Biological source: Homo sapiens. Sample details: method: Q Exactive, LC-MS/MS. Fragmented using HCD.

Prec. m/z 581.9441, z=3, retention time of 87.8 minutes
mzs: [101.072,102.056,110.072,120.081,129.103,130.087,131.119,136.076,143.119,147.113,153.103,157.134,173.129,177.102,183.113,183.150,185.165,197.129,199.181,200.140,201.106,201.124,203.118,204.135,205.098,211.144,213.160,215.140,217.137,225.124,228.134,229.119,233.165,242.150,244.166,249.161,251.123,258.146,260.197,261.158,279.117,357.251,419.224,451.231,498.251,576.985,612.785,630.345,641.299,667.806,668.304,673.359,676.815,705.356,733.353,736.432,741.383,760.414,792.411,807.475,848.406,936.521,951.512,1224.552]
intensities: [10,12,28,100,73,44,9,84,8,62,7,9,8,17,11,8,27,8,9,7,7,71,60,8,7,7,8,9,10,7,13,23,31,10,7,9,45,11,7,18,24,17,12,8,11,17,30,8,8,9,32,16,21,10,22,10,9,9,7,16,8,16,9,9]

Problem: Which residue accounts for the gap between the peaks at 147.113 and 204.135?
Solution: Difference 57.022, in line with glycine (G) (residue mass 57.021).

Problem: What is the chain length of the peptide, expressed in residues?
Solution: Residue count: 17.

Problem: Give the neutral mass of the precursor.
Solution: Multiplying (m/z − 1.00728) by 3 gives a neutral mass of 1742.810 Da.

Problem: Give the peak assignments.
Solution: 101.072 -> imm Q, 120.081 -> imm F, 129.103 -> y1-H2O, 130.087 -> y1-NH3, 147.113 -> y1, 204.135 -> y2, 251.123 -> a2, 261.158 -> y3, 279.117 -> b2, 419.224 -> y5, 498.251 -> y10++, 612.785 -> y13++, 667.806 -> y14-H2O++, 668.304 -> y14-NH3++, 676.815 -> y14++, 733.353 -> y15++

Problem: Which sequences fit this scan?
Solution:
#1 FMIQGGDFTRGDGTGGK (confidence 0.99)

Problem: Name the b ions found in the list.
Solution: b2.